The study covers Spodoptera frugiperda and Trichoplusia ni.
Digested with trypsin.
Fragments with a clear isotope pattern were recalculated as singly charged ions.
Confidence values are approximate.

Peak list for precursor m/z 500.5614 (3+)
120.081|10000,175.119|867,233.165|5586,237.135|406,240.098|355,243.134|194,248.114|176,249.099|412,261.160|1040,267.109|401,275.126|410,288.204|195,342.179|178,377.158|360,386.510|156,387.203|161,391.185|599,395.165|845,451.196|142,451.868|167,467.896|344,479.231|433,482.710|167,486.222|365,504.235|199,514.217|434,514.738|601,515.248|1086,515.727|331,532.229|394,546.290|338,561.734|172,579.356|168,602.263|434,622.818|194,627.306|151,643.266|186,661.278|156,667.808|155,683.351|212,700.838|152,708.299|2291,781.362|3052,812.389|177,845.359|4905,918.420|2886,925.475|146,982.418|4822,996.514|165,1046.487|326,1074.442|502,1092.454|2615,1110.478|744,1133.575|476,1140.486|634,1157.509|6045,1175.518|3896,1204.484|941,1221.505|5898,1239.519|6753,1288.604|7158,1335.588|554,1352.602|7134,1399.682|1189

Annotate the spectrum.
{"120.08": "Imm-F", "175.12": "y1", "233.17": "a2", "243.13": "internal-LE", "249.10": "internal-HE-H2O", "261.16": "b2", "267.11": "internal-HE", "275.13": "internal-HH", "377.16": "internal-EQH-H2O", "395.17": "internal-EQH", "451.20": "y3", "479.23": "p-CH4SO+++", "482.71": "y7-H2O++", "532.23": "internal-EQHH", "708.30": "y5", "781.36": "y6-CH4SO", "845.36": "y6", "918.42": "y7-CH4SO", "982.42": "y7", "1110.48": "y8", "1175.52": "y9-CH4SO", "1221.51": "y9-H2O", "1239.52": "y9", "1288.60": "y10-CH4SO", "1335.59": "y10-NH3", "1352.60": "y10"}

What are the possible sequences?
  FLEQHHEQM[Oxidation]ER (secure)